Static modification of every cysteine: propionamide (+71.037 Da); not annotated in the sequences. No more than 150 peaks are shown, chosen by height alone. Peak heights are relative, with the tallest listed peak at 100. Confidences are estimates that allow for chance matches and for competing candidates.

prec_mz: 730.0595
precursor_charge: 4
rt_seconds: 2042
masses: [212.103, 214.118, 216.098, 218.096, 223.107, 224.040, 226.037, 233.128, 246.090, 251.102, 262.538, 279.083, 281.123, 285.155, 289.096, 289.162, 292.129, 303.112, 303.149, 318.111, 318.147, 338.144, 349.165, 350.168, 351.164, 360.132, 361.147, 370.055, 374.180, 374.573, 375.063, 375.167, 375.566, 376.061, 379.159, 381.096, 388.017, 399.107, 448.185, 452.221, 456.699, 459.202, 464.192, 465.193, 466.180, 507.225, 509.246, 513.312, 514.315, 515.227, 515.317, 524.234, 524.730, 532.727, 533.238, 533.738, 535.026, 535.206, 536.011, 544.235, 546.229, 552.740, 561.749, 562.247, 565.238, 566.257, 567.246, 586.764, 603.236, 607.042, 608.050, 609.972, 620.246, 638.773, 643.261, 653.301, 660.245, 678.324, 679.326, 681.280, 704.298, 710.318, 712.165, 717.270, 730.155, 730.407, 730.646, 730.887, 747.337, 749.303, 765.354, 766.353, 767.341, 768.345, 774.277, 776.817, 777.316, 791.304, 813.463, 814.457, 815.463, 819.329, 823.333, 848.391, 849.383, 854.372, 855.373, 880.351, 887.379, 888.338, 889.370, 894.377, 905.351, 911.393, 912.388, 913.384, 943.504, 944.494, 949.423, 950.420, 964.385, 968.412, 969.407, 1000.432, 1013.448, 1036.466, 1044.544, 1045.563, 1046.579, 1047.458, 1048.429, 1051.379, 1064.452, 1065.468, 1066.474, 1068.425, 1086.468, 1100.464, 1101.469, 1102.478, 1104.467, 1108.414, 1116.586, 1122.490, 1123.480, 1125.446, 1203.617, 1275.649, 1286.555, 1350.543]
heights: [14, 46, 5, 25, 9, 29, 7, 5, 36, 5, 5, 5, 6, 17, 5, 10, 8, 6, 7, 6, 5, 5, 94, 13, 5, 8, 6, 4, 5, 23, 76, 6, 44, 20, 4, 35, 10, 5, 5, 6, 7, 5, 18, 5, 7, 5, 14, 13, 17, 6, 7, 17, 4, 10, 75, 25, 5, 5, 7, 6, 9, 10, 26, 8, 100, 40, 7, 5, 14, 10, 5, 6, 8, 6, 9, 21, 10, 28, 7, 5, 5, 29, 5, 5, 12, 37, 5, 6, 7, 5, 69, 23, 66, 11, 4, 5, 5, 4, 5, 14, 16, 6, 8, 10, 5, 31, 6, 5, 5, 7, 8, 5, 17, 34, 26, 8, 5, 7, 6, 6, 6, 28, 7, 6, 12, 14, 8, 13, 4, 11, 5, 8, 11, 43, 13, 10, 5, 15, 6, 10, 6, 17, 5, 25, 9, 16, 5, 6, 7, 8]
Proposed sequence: NVACKN(deam)GQTNCYQSYSTM(ox)SITDCR (medium); else NVACKNGQTN(deam)CYQSYSTM(ox)SITDCR (very low); else NVACKNGQ(deam)TNCYQSYSTM(ox)SITDCR (very low)
The peaks do not settle the modification site.
From protein: Ribonuclease pancreatic (RNASE1, P61823); Location: 88-111; Taxon: Bos taurus
Identified fragments (best match): 349.17 = y2 +CR | 464.19 = y3 +D | 565.24 = y4 +T | 678.32 = y5 +I | 765.35 = y6 +S | 456.70 = y7++ +M(ox) | 1013.45 = y8 +T | 507.23 = y8++ | 1100.46 = y9 +S | 214.12 = b2 +NV | 285.16 = b3 +A | 459.20 = b4 +C | 638.77 = b11++ | 747.34 = y6-H2O | 374.18 = y6-H2O++ | 848.39 = y7-CH4SO | 894.38 = y7-H2O | 448.19 = y7-NH3++ | 1036.47 = y9-CH4SO | 819.33 = b14-NH3++ | 1068.43 = b18-NH3++ | 361.15 = internal YQS-H2O | 379.16 = internal YQS | 350.17 = y2 isotope | 465.19 = y3 isotope | 679.33 = y5 isotope | 766.35 = y6 isotope | 1101.47 = y9 isotope

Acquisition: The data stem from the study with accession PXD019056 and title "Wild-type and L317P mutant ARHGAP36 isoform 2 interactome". The material is from Mus musculus. The digesting enzyme was trypsin.